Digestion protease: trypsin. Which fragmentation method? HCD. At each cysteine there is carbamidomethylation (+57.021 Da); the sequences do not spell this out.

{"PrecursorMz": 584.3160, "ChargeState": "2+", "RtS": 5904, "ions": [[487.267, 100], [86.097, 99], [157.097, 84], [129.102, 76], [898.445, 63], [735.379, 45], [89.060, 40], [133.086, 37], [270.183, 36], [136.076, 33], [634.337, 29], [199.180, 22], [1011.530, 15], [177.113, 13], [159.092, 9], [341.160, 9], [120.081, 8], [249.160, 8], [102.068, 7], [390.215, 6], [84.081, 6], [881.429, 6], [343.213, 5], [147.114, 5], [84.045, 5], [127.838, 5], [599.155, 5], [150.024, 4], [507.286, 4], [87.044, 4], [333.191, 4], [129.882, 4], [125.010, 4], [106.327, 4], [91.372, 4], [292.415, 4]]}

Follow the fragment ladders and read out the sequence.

Charge 2+ and m/z 584.3160 put the neutral mass of the precursor at 1166.617 Da.

y series | from C-terminus | start H2O + H+ (19.018):
y1 147.114: +128.096 = K
y2 333.191: +186.077 = W
y3 390.215: +57.024 = G
y4 487.267: +97.052 = P
y5 634.337: +147.070 = F
y6 735.379: +101.042 = T
y7 898.445: +163.066 = Y
y8 1011.530: +113.085 = L/I
Taking the last y ion from MH+ leaves 156.09 = perhaps R, or G + V (order unknown)

Stepping through the b ions from the N-terminus, beginning from a proton (1.007):
b(n) 157.097: +156.090 = perhaps R, or G + V (order unknown)
b(n) 270.183: +113.086 = L/I

Reading, N- to C-terminus: [156.090 Da]LYTFPGWK (unresolved stretches are given as masses). Any L could be I.

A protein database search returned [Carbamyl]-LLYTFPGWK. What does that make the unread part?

The gap of 156.090 is [Carbamyl]-L, calculated 156.090.
The whole peptide comes to 1166.612 Da, against 1166.617 measured.

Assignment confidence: 99%
Fragment assignments:
m/z 147.114: y1
m/z 333.191: y2
m/z 390.215: y3
m/z 487.267: y4
m/z 634.337: y5
m/z 735.379: y6
m/z 898.445: y7
m/z 1011.530: y8
m/z 157.097: b1
m/z 270.183: b2
m/z 881.429: y7-NH3
m/z 129.102: a1
m/z 341.160: internal PGW
m/z 84.081: Imm-K-NH3
m/z 86.097: Imm-L/I
m/z 120.081: Imm-F
m/z 136.076: Imm-Y
m/z 159.092: Imm-W